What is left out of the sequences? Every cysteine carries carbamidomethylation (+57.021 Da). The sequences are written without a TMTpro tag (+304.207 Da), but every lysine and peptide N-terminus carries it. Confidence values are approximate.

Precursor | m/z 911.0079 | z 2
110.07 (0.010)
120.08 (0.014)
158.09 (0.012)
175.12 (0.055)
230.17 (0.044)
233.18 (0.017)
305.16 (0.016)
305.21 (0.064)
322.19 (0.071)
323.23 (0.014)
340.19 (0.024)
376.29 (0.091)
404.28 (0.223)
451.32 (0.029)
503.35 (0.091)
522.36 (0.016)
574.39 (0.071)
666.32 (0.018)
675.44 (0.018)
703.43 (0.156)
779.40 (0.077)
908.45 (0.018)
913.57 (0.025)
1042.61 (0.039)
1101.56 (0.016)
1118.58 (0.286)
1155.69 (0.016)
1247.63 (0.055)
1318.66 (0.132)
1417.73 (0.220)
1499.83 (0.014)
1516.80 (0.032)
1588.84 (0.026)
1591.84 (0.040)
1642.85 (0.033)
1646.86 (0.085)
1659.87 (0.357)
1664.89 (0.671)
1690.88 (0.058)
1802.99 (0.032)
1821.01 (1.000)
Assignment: VVAEPLELSQEFR
Match confidence: 99%
Calculated mass: 1820.0005 Da
Explained intensity: 66%
Bond coverage: 9 of 12
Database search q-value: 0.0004
Protein match: NADH dehydrogenase [ubiquinone] iron-sulfur protein 3, mitochondrial (NDUFS3, A0A9F2W8B6)
Residues: 211-223
Organism: Python bivittatus
Observed mass: 1820.001 Da
Fragment ions:
1821.01,precursor
1118.58,y9
404.28,b1
1417.73,y12
703.43,b4
1318.66,y11
376.29,a1
503.35,b2
779.40,y6
322.19,y2
574.39,b3
305.21,intact tag
1247.63,y10
175.12,y1
1042.61,b7
913.57,b6
340.19,internal EPL
675.44,a4
908.45,y7
666.32,y5
1101.56,y9-NH3
1155.69,b8
305.16,y2-NH3
1499.83,b11
120.08,imm(F)
158.09,y1-NH3

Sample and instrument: Organism: Python bivittatus. Sample conditions: material: heart ventricle tissue; mixed: pooled feeding timepoints (TMT multiplex). Digest: trypsin. These spectra were measured on Q Exactive HF-X. Processing: isotope clusters collapsed and converted to charge 1; other peaks left as measured.